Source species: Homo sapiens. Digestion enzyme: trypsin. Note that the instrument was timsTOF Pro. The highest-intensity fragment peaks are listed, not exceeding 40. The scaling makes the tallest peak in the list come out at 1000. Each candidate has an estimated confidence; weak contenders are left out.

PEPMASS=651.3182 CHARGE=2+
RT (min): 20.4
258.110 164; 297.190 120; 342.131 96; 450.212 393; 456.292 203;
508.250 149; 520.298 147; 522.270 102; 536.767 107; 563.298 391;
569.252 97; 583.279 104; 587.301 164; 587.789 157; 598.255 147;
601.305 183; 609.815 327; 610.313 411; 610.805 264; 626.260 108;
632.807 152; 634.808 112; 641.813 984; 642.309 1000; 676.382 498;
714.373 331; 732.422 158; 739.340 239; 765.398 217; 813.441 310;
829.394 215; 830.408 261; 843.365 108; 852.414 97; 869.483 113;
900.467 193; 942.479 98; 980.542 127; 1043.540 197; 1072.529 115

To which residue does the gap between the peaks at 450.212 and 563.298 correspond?
The match is leucine or isoleucine (L/I): gap 113.086, residue mass 113.084.

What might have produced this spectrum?
1. GATGDSHLLC[Propionamide]TR 0.99

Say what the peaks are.
450.212 is y(3), 563.298 is y(4), 676.382 is y(5), 813.441 is y(6), 900.467 is y(7), 508.250 is y(8)++, 1072.529 is y(9), 536.767 is y(9)++, 626.260 is b(7), 739.340 is b(8), 852.414 is b(9), 598.255 is a(7), 642.309 is parent-H2O++

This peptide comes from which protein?
Rho guanine nucleotide exchange factor 4 (ARHGEF4, Q9NR80), residues 578 to 589.

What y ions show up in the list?
y3, y4, y5, y6, y7, y8 and y9.